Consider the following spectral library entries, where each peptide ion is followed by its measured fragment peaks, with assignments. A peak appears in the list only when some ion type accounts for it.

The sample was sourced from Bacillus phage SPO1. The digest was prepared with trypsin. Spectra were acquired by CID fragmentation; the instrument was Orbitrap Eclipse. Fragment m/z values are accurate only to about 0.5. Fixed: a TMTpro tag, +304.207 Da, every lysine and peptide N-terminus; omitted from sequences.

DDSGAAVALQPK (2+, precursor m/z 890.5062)
420.03	49	b1
451.21	71	y1
535.01	203	b2
548.14	999	y2
549.12	107	y2 isotope
621.95	52	b3
659.22	132	y3-NH3
676.28	80	y3
750.19	78	b5
789.49	34	y4
821.18	206	b6
860.25	255	y5
920.26	329	b7
959.40	52	y6
991.23	212	b8
1030.50	46	y7
1101.39	32	y8
1104.27	309	b9
1105.11	53	b9 isotope
1204.47	40	a10
1232.42	850	b10
1233.60	127	b10 isotope
1245.47	150	y10
1360.56	53	y11
Match confidence: 99%

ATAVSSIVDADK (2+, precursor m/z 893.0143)
376.12	349	b1
451.19	999	y1
452.17	392	y1 isotope
548.11	409	b3
637.14	960	y3
647.25	609	b4
648.14	324	b4 isotope
752.06	567	y4
851.16	423	y5
1015.33	723	b8-H2O
1034.32	611	y7-NH3
1148.31	453	b9
Match confidence: 99%